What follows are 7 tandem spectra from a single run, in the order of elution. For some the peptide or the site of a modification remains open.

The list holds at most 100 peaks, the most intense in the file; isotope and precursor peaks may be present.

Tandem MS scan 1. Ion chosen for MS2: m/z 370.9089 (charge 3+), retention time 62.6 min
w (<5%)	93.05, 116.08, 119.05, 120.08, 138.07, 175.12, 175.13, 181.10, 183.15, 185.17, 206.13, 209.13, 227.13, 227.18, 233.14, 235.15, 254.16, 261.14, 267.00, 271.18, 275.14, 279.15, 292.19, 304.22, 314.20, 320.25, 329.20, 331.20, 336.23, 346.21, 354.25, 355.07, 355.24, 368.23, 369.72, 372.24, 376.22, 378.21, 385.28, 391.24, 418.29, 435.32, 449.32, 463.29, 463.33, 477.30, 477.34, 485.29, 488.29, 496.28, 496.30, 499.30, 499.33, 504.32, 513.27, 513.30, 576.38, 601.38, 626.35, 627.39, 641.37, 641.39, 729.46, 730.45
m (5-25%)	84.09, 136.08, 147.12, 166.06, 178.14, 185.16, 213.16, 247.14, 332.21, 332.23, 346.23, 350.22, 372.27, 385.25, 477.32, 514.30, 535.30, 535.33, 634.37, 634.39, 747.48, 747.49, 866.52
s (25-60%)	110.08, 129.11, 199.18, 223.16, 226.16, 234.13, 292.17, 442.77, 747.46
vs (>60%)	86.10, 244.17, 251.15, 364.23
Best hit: LIHLVYKPK
Confidence: high
Formula: C55H91N13O11
Theoretical neutral mass: 1109.6961 Da
Explained intensity: 28%
Taxon: Helicobacter pylori
Order taken from the database: Y6-K7, P8-K9
Identified fragments:
| m/z | ion |
|---|---|
| 199.18 | a2 |
| 226.16 | y2-H2O |
| 244.17 | y2 |
| 336.23 | a3 |
| 346.23 | b3-H2O |
| 350.22 | internal HLV |
| 355.24 | y3-NH3 |
| 364.23 | b3 |
| 376.22 | internal LVY |
| 442.77 | y7^2 |
| 449.32 | a4 |
| 477.32 | b4 |
| 504.32 | internal LVYK |
| 535.33 | y4 |
| 576.38 | b5 |
| 634.39 | y5 |
| 730.45 | y6-NH3 |
| 747.48 | y6 |

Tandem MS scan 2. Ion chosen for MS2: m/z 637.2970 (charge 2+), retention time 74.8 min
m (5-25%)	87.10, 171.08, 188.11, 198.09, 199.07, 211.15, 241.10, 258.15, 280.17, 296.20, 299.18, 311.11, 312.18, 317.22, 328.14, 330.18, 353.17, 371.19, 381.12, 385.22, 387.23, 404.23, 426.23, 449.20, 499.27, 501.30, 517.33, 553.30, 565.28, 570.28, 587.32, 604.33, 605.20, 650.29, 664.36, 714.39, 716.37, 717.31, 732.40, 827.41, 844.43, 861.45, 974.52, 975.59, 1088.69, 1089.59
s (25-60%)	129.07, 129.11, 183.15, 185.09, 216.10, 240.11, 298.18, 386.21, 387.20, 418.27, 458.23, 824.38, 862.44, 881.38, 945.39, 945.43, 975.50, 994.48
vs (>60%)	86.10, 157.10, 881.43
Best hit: TNIGC[Carbamidomethyl]YM[Oxidation]TGIK
Confidence: fairly high
Formula: C53H88N14O18S2
Theoretical neutral mass: 1272.5842 Da
Explained intensity: 15%
Order taken from the database: T1-N2, C5-M7, G9-K11
Identified fragments:
| m/z | ion |
|---|---|
| 199.07 | b2-NH3 |
| 216.10 | b2 |
| 317.22 | y3 |
| 386.21 | b4 |
| 418.27 | y4 |
| 881.43 | y8-CH4SO |
| 945.43 | y8 |

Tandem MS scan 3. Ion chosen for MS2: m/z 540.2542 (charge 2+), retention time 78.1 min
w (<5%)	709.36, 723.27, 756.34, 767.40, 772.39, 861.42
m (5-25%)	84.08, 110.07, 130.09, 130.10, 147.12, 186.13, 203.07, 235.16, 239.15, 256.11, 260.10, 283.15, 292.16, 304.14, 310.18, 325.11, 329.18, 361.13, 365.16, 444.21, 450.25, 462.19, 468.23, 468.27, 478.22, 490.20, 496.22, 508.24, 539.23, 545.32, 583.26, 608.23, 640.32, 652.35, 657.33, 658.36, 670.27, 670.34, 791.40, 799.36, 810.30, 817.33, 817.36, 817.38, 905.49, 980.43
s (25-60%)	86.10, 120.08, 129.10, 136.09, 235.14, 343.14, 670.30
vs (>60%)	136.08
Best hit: VYFSDGTYK
Confidence: high
Formula: C51H70N10O16
Theoretical neutral mass: 1078.4971 Da
Explained intensity: 36%
Order taken from the database: D5-T7, Y8-K9
Identified fragments:
| m/z | ion |
|---|---|
| 120.08 | imm F |
| 129.10 | y1-H2O |
| 130.09 | y1-NH3 |
| 136.08 | imm Y |
| 235.14 | a2 |
| 292.16 | y2-H2O |
| 310.18 | y2 |
| 583.26 | y5 |
| 670.30 | y6 |
| 799.36 | y7-H2O |
| 817.38 | y7 |
| 980.43 | y8 |

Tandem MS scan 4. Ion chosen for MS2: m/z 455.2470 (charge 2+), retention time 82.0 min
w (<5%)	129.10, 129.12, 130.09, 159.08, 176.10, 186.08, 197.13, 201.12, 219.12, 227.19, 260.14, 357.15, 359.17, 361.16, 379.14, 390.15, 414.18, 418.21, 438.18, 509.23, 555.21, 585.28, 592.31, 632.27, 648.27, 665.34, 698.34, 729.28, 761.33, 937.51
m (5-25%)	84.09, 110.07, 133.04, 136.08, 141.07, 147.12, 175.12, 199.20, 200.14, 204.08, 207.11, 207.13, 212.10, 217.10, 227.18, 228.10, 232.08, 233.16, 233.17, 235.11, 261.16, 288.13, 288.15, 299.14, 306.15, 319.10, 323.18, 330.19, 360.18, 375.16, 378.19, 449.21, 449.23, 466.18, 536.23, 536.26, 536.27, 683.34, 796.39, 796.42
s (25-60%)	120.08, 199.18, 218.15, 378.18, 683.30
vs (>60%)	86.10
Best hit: ILFSAC[Carbamidomethyl]AK
Confidence: high
Formula: C41H68N10O11S
Theoretical neutral mass: 908.4790 Da
Explained intensity: 33%
Taxon: Helicobacter pylori
Order taken from the database: A7-K8
Identified fragments:
| m/z | ion |
|---|---|
| 120.08 | imm F |
| 133.04 | imm C(cam) |
| 199.18 | a2 |
| 200.14 | y2-H2O |
| 218.15 | y2 |
| 227.18 | b2 |
| 361.16 | y3-NH3 |
| 378.18 | y3 |
| 449.21 | y4 |
| 466.18 | internal FSAC[Carbamidomethyl] |
| 536.26 | y5 |
| 683.30 | y6 |
| 796.39 | y7 |

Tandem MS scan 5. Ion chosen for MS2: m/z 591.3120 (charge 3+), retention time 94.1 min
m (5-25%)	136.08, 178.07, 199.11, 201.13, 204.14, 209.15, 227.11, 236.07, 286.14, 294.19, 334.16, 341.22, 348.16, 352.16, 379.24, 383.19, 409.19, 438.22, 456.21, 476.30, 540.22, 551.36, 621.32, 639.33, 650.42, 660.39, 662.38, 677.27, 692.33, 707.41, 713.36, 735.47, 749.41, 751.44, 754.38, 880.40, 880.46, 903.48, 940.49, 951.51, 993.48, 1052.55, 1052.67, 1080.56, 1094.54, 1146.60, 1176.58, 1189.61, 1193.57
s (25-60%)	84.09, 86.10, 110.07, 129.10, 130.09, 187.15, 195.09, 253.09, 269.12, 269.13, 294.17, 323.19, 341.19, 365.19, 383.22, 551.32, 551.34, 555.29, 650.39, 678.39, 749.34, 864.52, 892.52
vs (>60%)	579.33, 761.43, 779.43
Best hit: ERPPVVTIMGHVDHGK
Confidence: high
Formula: C77H126N24O22S
Theoretical neutral mass: 1770.9199 Da
Explained intensity: 43%
Taxon: Helicobacter pylori
Order taken from the database: E1-V5, M9-G10, G15-K16
Identified fragments:
| m/z | ion |
|---|---|
| 110.07 | imm H |
| 130.09 | y1-NH3 |
| 204.14 | y2 |
| 269.13 | b2-NH3 |
| 341.19 | y3 |
| 352.16 | internal HVD |
| 365.19 | b3-H2O |
| 438.22 | y4-H2O |
| 456.21 | y4 |
| 555.29 | y5 |
| 579.33 | b5 |
| 650.39 | a6 |
| 660.39 | b6-H2O |
| 678.39 | b6 |
| 751.44 | a7 |
| 761.43 | b7-H2O |
| 779.43 | b7 |
| 880.40 | y8 |
| 892.52 | b8 |
| 993.48 | y9 |
| 1080.56 | b10 |
| 1094.54 | y10 |
| 1176.58 | y11-NH3 |

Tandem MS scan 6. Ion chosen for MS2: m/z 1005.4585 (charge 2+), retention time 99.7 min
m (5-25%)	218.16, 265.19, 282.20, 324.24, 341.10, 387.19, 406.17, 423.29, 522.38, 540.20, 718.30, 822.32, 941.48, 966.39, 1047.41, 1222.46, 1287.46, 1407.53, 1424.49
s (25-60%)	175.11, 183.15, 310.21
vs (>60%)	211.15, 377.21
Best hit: IPIVVNSSM[Oxidation]SGSSNEDMAR
Confidence: low
Identified fragments:
| m/z | ion |
|---|---|
| 183.15 | a2 |
| 211.15 | b2 |
| 310.21 | internal PIV |
| 423.29 | b4 |
| 966.39 | y9 |

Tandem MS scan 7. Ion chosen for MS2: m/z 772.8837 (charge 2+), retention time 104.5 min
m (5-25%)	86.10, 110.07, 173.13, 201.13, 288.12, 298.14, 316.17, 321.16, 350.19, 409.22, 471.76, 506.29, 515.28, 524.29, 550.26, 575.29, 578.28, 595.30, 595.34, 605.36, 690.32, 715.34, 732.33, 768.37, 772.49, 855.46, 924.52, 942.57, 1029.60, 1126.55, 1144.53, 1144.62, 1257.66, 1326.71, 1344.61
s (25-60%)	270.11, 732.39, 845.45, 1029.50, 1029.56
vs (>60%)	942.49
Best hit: EASLDSPIHASVYR
Confidence: fairly high
Formula: C67H105N19O23
Theoretical neutral mass: 1543.7631 Da
Explained intensity: 41%
Order taken from the database: E1-S3, L4-D5, H9-A10, S11-R14
Identified fragments:
| m/z | ion |
|---|---|
| 86.10 | imm L/I |
| 270.11 | b3-H2O |
| 288.12 | b3 |
| 471.76 | y8^2 |
| 515.28 | y9^2 |
| 524.29 | y4 |
| 578.28 | y5-NH3 |
| 595.30 | b12-H2O^2 |
| 715.34 | y6-NH3 |
| 732.39 | y6 |
| 845.45 | y7 |
| 924.52 | y8-H2O |
| 1029.56 | y9 |
| 1126.55 | y10-H2O |
| 1257.66 | y11 |
| 1326.71 | y12-H2O |

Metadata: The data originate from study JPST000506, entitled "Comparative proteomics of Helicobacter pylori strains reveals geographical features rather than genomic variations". Conditions of this sample: organism: Helicobacter pylori. Protease for the digest: trypsin.